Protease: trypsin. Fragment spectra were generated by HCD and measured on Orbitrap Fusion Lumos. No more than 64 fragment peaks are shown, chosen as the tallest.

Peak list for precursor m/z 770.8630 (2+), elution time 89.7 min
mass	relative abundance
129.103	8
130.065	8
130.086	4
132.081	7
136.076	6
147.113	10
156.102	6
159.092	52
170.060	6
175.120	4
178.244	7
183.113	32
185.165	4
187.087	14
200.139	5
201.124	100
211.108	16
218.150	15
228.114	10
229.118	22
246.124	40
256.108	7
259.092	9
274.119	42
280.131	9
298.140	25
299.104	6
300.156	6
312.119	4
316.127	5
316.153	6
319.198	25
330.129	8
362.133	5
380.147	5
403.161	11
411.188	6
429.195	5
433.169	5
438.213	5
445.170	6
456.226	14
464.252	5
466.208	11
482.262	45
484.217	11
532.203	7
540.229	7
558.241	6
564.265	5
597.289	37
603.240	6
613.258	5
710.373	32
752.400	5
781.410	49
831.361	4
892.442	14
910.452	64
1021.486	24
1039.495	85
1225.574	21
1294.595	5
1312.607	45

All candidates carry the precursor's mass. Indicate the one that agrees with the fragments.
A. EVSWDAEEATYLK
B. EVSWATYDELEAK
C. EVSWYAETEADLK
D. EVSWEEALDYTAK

Choice D (EVSWEEALDYTAK).

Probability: 99%
Peak assignments: 147.113 y1, 218.150 y2, 319.198 y3, 482.262 y4, 597.289 y5, 710.373 y6, 781.410 y7, 910.452 y8, 1039.495 y9, 1225.574 y10, 1312.607 y11, 229.118 b2, 316.153 b3, 831.361 b7, 129.103 y1-H2O, 130.086 y1-NH3, 200.139 y2-H2O, 464.252 y4-H2O, 892.442 y8-H2O, 1021.486 y9-H2O, 1294.595 y11-H2O, 211.108 b2-H2O, 298.140 b3-H2O, 484.217 b4-H2O, 613.258 b5-H2O, 201.124 a2, 246.124 SW-CO internal, 256.108 SW-H2O internal, 259.092 EE internal, 274.119 SW internal, 300.156 ALD internal, 312.119 EEA-H2O internal, 316.127 WE internal, 330.129 EEA internal, 362.133 DYT-H2O internal, 380.147 DYT internal, 403.161 SWE internal, 429.195 EALD internal, 445.170 WEE internal, 532.203 SWEE internal, 136.076 imm(Y), 159.092 imm(W)